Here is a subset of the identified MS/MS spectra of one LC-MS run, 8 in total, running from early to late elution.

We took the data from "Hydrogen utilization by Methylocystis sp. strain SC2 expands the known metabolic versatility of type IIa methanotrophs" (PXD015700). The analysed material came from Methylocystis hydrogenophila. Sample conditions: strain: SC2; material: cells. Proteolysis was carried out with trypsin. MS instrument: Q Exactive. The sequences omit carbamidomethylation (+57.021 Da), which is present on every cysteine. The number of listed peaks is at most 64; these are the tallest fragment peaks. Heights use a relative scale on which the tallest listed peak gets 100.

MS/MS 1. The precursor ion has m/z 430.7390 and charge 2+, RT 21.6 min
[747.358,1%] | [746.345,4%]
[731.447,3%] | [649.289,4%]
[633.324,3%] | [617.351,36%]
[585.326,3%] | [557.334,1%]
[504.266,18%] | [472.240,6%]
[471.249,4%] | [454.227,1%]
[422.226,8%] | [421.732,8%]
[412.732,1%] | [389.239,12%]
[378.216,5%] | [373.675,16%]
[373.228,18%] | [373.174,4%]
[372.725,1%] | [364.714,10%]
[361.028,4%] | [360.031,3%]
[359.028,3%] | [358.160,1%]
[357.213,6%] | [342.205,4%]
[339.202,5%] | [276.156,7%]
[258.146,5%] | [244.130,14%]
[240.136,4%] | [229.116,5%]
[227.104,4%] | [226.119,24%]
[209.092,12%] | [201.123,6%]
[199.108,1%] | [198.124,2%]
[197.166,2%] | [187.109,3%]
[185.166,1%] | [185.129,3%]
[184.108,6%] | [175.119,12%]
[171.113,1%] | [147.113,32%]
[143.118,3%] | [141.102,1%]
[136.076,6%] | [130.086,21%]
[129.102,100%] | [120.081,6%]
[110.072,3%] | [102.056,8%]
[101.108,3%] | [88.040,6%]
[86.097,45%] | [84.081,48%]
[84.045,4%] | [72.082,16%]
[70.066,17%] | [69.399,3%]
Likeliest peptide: DKIDLEK
Estimated probability: 0.99
Precursor neutral mass: 859.463 Da
Peak assignments: y1 at 147.113; y2 at 276.156; y3 at 389.239; y4 at 504.266; y5 at 617.351; y6++ at 373.228; b2 at 244.130; b3 at 357.213; b4 at 472.240; b5 at 585.326; y1-H2O at 129.102; y1-NH3 at 130.086; y2-H2O at 258.146; y6-NH3++ at 364.714; b2-H2O at 226.119; b2-NH3 at 227.104; b3-H2O at 339.202; b4-H2O at 454.227; a1 at 88.040; p-H2O++ at 421.732; p-NH3++ at 422.226; internal-ID-CO at 201.123; internal-ID at 229.116; internal-IDL at 342.205; internal-DLE at 358.160; internal-IDLE at 471.249; imm(E-H2O) at 84.045; imm(K-NH3) at 84.081; imm(L/I) at 86.097; imm(K) at 101.108; imm(E) at 102.056

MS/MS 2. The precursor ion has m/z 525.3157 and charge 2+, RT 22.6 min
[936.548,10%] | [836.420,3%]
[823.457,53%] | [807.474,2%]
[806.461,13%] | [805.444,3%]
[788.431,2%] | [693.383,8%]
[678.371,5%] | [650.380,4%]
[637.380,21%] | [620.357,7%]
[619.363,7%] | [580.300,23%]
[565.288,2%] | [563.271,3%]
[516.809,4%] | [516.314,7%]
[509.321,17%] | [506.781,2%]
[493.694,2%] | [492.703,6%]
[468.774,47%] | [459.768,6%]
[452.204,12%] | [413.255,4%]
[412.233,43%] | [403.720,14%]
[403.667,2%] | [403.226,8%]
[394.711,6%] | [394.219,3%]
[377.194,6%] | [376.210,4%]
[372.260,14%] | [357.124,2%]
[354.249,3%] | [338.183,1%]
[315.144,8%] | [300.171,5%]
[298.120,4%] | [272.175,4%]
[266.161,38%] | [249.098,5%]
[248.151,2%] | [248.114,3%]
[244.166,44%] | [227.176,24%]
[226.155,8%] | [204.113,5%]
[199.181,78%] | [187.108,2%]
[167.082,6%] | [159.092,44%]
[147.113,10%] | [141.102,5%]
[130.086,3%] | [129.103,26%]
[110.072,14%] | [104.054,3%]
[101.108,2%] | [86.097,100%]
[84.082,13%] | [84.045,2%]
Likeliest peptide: ILWQHKPK
Estimated probability: 0.99
Precursor neutral mass: 1048.617 Da
Peak assignments: y1 at 147.113; y2 at 244.166; y3 at 372.260; y4 at 509.321; y5 at 637.380; y6 at 823.457; y6++ at 412.233; y7 at 936.548; y7++ at 468.774; b2 at 227.176; b3 at 413.255; b5 at 678.371; b6 at 806.461; y1-H2O at 129.103; y1-NH3 at 130.086; y2-H2O at 226.155; y3-H2O at 354.249; y5-NH3 at 620.357; y6-NH3++ at 403.720; a2 at 199.181; a5 at 650.380; p-H2O++ at 516.314; p-NH3++ at 516.809; internal-HK at 266.161; internal-LW-CO at 272.175; internal-LW at 300.171; internal-WQ at 315.144; internal-QHK at 394.219; internal-WQH at 452.204; internal-LWQH at 565.288; internal-WQHK at 580.300; imm(Q-NH3) at 84.045; imm(K-NH3) at 84.082; imm(L/I) at 86.097; imm(K) at 101.108; imm(H) at 110.072; imm(W) at 159.092

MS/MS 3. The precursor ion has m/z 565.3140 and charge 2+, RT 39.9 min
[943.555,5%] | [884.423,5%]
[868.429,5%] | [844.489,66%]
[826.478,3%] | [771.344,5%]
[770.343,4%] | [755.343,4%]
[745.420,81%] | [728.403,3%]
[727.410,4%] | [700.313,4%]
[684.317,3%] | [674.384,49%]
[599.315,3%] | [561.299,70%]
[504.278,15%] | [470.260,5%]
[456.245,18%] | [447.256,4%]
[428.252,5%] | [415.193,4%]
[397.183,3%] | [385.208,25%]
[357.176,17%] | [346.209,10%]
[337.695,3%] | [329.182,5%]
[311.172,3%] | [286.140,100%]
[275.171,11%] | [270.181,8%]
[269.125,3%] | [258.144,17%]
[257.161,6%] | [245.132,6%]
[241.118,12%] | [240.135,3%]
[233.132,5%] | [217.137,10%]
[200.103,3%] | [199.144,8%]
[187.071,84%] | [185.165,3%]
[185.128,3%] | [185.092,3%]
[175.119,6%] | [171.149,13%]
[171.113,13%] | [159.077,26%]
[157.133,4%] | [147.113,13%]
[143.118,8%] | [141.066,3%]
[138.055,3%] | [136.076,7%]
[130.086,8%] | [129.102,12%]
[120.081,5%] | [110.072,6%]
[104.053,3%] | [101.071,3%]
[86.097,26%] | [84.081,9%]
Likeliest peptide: DAVVALGGTAQK
Estimated probability: 0.99
Precursor neutral mass: 1128.613 Da
Peak assignments: y1 at 147.113; y2 at 275.171; y3 at 346.209; y4 at 447.256; y5 at 504.278; y6 at 561.299; y7 at 674.384; y7++ at 337.695; y8 at 745.420; y9 at 844.489; y10 at 943.555; b2 at 187.071; b3 at 286.140; b4 at 385.208; b5 at 456.245; y1-H2O at 129.102; y1-NH3 at 130.086; y2-H2O at 257.161; y3-NH3 at 329.182; y8-H2O at 727.410; y9-H2O at 826.478; a2 at 159.077; a3 at 258.144; a5 at 428.252; internal-AV-CO at 143.118; internal-AL-CO at 157.133; internal-AV at 171.113; internal-VV-CO at 171.149; internal-AL at 185.128; internal-VV at 199.144; internal-AQ at 200.103; internal-AVV at 270.181; imm(K-NH3) at 84.081; imm(L/I) at 86.097; imm(Q) at 101.071

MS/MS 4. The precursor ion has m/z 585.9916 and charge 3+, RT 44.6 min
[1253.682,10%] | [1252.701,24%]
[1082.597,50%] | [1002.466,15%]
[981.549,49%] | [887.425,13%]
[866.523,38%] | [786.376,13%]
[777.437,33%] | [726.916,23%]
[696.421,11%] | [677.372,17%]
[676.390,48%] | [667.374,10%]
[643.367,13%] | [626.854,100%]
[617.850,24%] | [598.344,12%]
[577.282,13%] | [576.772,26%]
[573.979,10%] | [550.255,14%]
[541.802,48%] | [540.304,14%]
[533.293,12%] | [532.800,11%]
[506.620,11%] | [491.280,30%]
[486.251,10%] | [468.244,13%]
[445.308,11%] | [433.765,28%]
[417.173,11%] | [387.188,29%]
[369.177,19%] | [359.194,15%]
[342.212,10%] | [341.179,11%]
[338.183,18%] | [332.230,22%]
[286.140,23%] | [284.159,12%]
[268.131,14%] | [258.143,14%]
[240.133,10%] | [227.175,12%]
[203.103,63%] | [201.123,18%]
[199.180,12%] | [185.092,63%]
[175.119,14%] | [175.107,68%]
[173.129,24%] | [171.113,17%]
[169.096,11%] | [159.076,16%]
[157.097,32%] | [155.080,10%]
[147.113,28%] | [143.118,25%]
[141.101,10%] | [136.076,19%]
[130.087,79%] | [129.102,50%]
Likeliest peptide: TTTTVGLTDGLNHIGKK
Estimated probability: 0.99
Precursor neutral mass: 1754.953 Da
Peak assignments: y1 at 147.113; y3 at 332.230; y6 at 696.421; y8 at 866.523; y8++ at 433.765; y9 at 981.549; y9++ at 491.280; y10 at 1082.597; y10++ at 541.802; y11++ at 598.344; y12 at 1252.701; y12++ at 626.854; y13++ at 676.390; y14++ at 726.916; y15++ at 777.437; b2 at 203.103; y1-H2O at 129.102; y1-NH3 at 130.087; y10-H2O++ at 532.800; y10-NH3++ at 533.293; y12-H2O++ at 617.850; b2-H2O at 185.092; b3-H2O at 286.140; b4-H2O at 387.188; a2 at 175.107; internal-GL-CO at 143.118; internal-VG at 157.097; internal-GL at 171.113; internal-TV-CO at 173.129; internal-TV at 201.123; internal-TVG-H2O at 240.133; internal-TVG at 258.143; internal-TTVG at 359.194

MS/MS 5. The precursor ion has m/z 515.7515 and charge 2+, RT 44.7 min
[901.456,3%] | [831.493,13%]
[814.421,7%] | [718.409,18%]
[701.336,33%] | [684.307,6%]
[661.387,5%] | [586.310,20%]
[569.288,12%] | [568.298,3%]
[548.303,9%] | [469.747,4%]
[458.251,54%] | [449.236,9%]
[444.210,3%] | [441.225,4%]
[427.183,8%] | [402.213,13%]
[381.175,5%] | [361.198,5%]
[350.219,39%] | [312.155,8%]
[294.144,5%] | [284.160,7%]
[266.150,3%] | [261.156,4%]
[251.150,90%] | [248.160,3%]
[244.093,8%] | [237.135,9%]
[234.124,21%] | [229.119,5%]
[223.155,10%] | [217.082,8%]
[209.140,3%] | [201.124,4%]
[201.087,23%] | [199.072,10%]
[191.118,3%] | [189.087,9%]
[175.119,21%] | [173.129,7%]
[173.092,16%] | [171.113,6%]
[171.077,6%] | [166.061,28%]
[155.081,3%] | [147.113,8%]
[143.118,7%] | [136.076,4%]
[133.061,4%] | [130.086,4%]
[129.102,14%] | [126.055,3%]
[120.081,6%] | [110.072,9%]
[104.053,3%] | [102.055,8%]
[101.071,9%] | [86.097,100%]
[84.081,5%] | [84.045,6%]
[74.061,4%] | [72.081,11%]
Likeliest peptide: ESIDQPWR
Estimated probability: 0.99
Precursor neutral mass: 1029.488 Da
Peak assignments: y1 at 175.119; y2 at 361.198; y3 at 458.251; y4 at 586.310; y5 at 701.336; y6 at 814.421; y7 at 901.456; b2 at 217.082; y3-NH3 at 441.225; y4-H2O at 568.298; y4-NH3 at 569.288; y5-NH3 at 684.307; b2-H2O at 199.072; b3-H2O at 312.155; b4-H2O at 427.183; a1 at 102.055; a2 at 189.087; internal-SIDQ at 444.210; imm(E-H2O) at 84.045; imm(L/I) at 86.097; imm(Q) at 101.071

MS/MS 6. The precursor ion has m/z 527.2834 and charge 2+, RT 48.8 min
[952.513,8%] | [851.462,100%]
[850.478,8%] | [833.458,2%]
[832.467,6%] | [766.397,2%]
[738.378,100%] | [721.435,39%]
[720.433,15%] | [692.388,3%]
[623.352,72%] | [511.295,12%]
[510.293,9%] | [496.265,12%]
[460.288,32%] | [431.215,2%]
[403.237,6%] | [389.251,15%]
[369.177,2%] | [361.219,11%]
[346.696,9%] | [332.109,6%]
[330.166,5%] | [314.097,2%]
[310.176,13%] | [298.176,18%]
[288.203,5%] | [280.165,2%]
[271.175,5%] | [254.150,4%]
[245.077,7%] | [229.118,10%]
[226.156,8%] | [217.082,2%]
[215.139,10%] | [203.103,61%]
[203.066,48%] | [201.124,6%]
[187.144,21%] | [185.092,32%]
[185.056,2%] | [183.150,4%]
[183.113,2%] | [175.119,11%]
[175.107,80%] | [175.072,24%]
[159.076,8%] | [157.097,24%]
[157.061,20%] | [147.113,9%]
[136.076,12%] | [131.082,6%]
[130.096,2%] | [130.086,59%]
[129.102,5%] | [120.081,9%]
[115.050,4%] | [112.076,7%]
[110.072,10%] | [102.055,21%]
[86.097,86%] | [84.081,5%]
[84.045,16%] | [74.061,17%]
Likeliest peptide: TTLDYATIR
Estimated probability: 0.99
Precursor neutral mass: 1052.552 Da
Peak assignments: y1 at 175.119; y2 at 288.203; y3 at 389.251; y4 at 460.288; y5 at 623.352; y6 at 738.378; y7 at 851.462; y8 at 952.513; b2 at 203.103; b4 at 431.215; y2-NH3 at 271.175; y7-H2O at 833.458; b2-H2O at 185.092; b3-H2O at 298.176; a1 at 74.061; a2 at 175.107; internal-TL-CO at 187.144; internal-LD-CO at 201.124; internal-TL at 215.139; internal-LD at 229.118; internal-TLD at 330.166; imm(L/I) at 86.097; imm(Y) at 136.076

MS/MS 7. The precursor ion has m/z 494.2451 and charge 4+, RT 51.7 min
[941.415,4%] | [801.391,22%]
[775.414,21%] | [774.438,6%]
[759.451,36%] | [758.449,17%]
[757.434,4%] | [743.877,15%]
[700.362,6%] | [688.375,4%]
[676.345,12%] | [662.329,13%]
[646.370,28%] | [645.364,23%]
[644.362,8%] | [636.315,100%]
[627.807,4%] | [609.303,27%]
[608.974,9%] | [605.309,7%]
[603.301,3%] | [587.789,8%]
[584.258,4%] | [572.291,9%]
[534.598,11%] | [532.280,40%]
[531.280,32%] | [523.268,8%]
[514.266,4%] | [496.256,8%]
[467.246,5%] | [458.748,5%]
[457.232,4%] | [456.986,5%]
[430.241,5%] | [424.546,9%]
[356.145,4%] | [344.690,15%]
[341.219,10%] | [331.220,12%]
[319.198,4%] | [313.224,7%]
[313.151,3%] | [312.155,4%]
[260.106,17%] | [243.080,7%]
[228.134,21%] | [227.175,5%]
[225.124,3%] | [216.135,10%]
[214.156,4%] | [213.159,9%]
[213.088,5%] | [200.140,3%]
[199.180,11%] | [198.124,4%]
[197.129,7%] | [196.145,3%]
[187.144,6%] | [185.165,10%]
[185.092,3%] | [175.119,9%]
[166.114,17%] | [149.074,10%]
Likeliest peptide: MQIDSKPEELDELDRR
Estimated probability: 0.99
Precursor neutral mass: 1972.951 Da
Peak assignments: y1 at 175.119; y2 at 331.220; y2++ at 166.114; y5 at 688.375; y5++ at 344.690; y7++ at 458.748; y8++ at 523.268; y9++ at 587.789; y10++ at 636.315; y10+++ at 424.546; y11++ at 700.362; y11+++ at 467.246; y12++ at 743.877; y12+++ at 496.256; y13++ at 801.391; y13+++ at 534.598; y14+++ at 572.291; b2 at 260.106; y8-H2O++ at 514.266; y10-NH3++ at 627.807; b2-NH3 at 243.080; internal-PEE at 356.145; internal-PEELD at 584.258
Further peaks fit a co-eluting peptide: GGIIIPDTAK (2+, m/z 492.79): b3 at 228.134; y3 at 319.198; b4 at 341.219; y5 at 531.280; y6 at 644.362

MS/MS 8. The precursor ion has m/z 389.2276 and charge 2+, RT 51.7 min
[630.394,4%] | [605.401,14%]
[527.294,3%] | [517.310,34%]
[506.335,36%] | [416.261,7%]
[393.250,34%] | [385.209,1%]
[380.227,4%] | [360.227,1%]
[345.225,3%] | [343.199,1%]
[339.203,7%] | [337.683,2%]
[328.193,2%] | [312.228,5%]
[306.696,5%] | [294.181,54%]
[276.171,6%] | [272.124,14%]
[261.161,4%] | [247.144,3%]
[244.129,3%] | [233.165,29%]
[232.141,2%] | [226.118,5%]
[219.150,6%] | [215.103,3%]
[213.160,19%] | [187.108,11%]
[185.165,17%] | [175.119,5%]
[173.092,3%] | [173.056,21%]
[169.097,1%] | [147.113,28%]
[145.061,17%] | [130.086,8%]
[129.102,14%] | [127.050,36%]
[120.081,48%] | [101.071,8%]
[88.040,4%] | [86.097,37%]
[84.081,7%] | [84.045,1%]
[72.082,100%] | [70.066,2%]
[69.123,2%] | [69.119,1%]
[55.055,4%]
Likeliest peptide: GDVIVFK
Estimated probability: 0.99
Precursor neutral mass: 776.441 Da
Peak assignments: y1 at 147.113; y2 at 294.181; y3 at 393.250; y4 at 506.335; y5 at 605.401; b2 at 173.056; b3 at 272.124; b4 at 385.209; y1-H2O at 129.102; y1-NH3 at 130.086; y2-H2O at 276.171; a2 at 145.061; a3 at 244.129; p-H2O++ at 380.227; internal-VI-CO at 185.165; internal-DV-CO at 187.108; internal-VI at 213.160; internal-DV at 215.103; internal-VF-CO at 219.150; internal-VF at 247.144; internal-VIV at 312.228; internal-IVF at 360.227; imm(V) at 72.082; imm(K-NH3) at 84.081; imm(L/I) at 86.097; imm(D) at 88.040; imm(F) at 120.081